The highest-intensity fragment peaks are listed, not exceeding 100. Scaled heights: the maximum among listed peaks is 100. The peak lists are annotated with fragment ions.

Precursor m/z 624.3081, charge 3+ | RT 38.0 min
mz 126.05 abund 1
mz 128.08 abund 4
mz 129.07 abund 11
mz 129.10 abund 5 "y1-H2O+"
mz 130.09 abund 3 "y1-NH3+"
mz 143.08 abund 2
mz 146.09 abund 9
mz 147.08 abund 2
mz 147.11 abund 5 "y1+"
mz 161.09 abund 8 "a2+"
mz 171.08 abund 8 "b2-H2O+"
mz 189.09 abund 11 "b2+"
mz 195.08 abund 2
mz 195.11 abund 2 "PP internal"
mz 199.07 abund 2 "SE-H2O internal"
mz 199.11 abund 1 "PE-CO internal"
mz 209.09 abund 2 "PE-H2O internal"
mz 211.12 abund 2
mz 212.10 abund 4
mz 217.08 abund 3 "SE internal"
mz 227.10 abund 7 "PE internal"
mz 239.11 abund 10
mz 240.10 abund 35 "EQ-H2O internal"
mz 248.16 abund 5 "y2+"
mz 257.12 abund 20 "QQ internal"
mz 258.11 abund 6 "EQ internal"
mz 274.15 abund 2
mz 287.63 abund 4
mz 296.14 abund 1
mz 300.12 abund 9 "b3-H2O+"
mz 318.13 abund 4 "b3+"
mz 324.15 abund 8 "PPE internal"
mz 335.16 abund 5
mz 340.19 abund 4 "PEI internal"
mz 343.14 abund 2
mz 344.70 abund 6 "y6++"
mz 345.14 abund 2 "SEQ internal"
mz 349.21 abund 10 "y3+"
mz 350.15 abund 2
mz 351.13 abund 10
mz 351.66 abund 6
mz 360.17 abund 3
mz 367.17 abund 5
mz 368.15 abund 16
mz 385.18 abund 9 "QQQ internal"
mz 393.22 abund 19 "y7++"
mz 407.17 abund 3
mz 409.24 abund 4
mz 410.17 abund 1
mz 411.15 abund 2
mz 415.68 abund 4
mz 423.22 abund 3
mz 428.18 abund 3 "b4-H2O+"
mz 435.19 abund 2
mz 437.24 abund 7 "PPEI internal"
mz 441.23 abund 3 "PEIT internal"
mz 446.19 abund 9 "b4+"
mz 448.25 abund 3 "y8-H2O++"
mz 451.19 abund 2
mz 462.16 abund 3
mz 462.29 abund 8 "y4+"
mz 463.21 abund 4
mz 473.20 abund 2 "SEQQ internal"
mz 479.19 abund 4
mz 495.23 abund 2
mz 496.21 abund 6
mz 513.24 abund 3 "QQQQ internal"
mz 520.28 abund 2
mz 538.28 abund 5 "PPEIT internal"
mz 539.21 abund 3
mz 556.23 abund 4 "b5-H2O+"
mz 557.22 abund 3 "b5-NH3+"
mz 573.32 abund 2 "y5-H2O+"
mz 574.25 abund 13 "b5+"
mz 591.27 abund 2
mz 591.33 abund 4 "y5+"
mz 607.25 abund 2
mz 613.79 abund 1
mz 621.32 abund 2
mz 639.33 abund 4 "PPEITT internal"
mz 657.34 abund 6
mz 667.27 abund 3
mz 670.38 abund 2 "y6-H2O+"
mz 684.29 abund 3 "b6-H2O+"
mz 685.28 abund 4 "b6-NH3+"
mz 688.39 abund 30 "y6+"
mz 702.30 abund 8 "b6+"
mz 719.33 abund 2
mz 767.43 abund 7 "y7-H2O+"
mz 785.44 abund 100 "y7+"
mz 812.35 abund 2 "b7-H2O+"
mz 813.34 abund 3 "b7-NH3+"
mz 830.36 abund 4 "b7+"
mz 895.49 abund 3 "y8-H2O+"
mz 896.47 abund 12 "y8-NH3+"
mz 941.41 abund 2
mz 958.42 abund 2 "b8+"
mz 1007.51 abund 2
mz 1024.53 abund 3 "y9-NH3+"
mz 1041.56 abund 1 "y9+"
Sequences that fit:
1) TSEQQQQQQPPEITTK (near certain)
Elemental formula: C77H127N23O31 | Bonds covered: 14 of 15 | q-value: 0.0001 | Source protein: Uncharacterized protein (AXG93_2167s1190, A0A176W438) | Protein's organism: Marchantia polymorpha

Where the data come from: The sample under study is from Marchantia polymorpha. For digestion, trypsin was used. How were the spectra acquired? On Orbitrap Exploris 480, using HCD.